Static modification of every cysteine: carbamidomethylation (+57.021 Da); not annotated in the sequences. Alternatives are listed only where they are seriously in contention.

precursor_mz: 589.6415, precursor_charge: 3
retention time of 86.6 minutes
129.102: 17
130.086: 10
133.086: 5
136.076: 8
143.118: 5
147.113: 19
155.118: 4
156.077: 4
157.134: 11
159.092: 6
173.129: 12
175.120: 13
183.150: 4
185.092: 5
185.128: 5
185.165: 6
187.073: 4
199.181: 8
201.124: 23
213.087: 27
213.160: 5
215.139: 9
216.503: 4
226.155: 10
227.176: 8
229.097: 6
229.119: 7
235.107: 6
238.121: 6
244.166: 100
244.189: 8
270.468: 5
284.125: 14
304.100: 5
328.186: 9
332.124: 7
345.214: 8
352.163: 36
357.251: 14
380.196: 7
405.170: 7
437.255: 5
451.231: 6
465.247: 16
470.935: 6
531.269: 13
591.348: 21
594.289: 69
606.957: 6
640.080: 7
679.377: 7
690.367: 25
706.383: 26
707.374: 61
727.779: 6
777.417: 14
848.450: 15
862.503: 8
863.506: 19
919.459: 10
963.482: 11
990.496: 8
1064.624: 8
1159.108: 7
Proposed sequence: DVHLEIPDAADSFIPK, 0.99
Share of listed intensity explained: 65% | Protein match: RAB11-binding protein RELCH (Relch, Q148V7) | Protein positions: 435-450 | Species: Mus musculus | Measured neutral mass: 1765.903 Da
Assigned peaks: 129.102: y_1-H2O, 130.086: y_1-NH3, 147.113: y_1, 185.092: internal PD-CO, 187.073: internal DA, 213.087: internal PD, 226.155: y_2-H2O, 235.107: internal SF, 244.166: y_2, 284.125: internal PDA, 352.163: b_3, 357.251: y_3, 380.196: internal HLE, 437.255: a_4, 451.231: b_8-H2O^2, 465.247: b_4, 531.269: b_10^2, 591.348: y_5, 594.289: b_5, 679.377: a_6, 706.383: y_6, 707.374: b_6, 777.417: y_7, 848.450: y_8, 919.459: b_8, 963.482: y_9, 990.496: b_9

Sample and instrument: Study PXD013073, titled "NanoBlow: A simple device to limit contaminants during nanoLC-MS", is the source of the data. Material from Mus musculus was analysed. Recorded for this sample: material: brain tryptic digest; dose: 100 ng peptide injected. Digestion was done with trypsin. The peptide ions were fragmented by HCD; the mass spectrometer was Q Exactive.